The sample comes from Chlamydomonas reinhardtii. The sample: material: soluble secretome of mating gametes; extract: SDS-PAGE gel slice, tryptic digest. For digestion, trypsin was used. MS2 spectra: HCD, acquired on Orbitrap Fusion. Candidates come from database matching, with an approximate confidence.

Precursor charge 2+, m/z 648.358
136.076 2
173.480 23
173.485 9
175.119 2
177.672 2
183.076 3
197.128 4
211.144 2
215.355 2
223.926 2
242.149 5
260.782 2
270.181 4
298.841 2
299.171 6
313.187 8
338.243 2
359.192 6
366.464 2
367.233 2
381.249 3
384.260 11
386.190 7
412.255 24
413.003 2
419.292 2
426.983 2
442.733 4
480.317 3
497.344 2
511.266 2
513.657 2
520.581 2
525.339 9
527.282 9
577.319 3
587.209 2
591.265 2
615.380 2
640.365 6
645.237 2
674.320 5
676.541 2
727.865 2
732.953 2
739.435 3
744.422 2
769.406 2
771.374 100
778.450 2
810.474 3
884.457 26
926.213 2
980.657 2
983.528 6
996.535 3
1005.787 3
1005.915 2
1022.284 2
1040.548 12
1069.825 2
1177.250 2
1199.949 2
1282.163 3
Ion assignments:
175.119	y1+
211.144	internal LP
242.149	internal ALG
270.181	internal LGV
313.187	b4+
367.233	internal GVLP
384.260	a5+
386.190	y8++
412.255	b5+
442.733	y9++
497.344	a6+
525.339	b6+
577.319	y12++
674.320	y7+
771.374	y8+
884.457	y9+
983.528	y10+
1040.548	y11+
Candidate sequences:
#1 AALGVLPGQEAGGR: confident, 99%
Modified residues: none
Formula: C55H94N18O18
Bond coverage: 7 of 13
Protein match: Survival protein SurE-like phosphatase/nucleotidase domain-containing protein (CHLRE_10g436500v5, A8IGE2)
Position in protein: 161-174
Probable second peptide in the scan: EAVDAAVIPAPDK, 2+, precursor 648.35. Ions: y3+ 359.192, y5+ 527.282, y6+ 640.365, y7+ 739.435, b8+ 769.406, y8+ 810.474, y10+ 996.535